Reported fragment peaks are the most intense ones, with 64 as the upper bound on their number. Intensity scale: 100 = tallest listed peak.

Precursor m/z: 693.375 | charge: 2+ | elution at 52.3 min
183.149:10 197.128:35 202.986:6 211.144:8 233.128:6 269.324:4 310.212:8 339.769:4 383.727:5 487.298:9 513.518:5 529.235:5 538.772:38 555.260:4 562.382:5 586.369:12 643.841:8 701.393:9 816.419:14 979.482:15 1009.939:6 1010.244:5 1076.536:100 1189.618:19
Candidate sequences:
1. VPLPYDDVAQLR [secure]
PTMs: none; Intensity explained: 84%; Bond coverage: 8 of 11; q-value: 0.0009; Specificity: one end was not made by the enzyme
Identified fragments:
int. PL-28: 183.149
b2: 197.128
int. PL: 211.144
b3: 310.212
y4: 487.298
y9(2+): 538.772
y5: 586.369
y11(2+): 643.841
y6: 701.393
y7: 816.419
y8: 979.482
y9: 1076.536
y10: 1189.618

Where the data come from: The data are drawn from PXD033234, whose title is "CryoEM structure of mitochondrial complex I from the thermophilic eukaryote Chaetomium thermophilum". This one is from Thermochaetoides thermophila. Experimental condition: material: purified mitochondrial complex I. Proteins were digested with trypsin. Data were collected with HCD fragmentation on Orbitrap Fusion Lumos.